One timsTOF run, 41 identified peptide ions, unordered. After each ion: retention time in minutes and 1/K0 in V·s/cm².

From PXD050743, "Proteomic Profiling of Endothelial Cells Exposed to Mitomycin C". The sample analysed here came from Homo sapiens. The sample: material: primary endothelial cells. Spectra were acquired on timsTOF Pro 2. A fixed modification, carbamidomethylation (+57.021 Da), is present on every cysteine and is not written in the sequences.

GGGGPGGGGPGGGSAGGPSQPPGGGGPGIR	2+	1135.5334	14.3	1.180
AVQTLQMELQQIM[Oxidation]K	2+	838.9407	41.2	1.142
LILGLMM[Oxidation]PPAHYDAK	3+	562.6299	42.6	0.895
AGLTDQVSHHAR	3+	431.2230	8.5	0.742
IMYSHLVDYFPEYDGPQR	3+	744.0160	46.2	0.905
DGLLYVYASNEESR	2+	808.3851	35.4	1.085
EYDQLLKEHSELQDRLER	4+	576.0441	27.6	0.825
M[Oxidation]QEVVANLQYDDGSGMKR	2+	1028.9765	21.3	1.234
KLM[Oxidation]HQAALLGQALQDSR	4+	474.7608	23.1	0.845
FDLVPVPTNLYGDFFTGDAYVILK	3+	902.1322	63.5	1.101
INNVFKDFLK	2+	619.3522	42.2	0.929
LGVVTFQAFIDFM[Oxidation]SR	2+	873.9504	60.7	1.105
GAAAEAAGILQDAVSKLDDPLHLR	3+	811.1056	60.3	1.064
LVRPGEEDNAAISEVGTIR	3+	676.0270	27.4	0.968
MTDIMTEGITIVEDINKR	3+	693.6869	59.6	0.970
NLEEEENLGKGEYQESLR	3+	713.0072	22.5	0.931
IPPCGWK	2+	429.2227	16.4	0.756
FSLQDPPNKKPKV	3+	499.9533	15.7	0.812
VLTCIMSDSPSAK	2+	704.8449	24.5	1.008
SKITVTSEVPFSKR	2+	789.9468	20.5	1.081
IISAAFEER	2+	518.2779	21.8	0.864
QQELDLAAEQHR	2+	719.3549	14.1	1.014
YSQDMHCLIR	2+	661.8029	18.1	0.974
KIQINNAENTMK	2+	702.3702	12.3	0.994
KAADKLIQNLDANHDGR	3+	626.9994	15.1	0.925
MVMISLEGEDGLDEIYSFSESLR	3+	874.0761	62.0	1.095
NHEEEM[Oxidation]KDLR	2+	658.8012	5.6	0.971
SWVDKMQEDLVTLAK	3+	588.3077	53.4	0.849
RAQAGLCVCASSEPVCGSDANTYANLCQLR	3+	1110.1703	35.6	1.090
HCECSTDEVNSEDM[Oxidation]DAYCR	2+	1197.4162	10.0	1.190
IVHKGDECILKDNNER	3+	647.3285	8.9	0.904
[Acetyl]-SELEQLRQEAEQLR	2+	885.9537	48.2	1.137
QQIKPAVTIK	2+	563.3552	14.7	0.921
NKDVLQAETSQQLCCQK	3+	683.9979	16.5	0.889
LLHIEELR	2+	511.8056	25.7	0.903
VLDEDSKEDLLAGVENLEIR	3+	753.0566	51.5	1.001
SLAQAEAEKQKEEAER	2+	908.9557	8.2	1.153
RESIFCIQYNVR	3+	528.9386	34.6	0.829
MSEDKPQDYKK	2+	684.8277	6.2	0.966
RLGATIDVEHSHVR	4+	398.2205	12.8	0.723
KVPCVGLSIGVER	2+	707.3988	30.3	0.992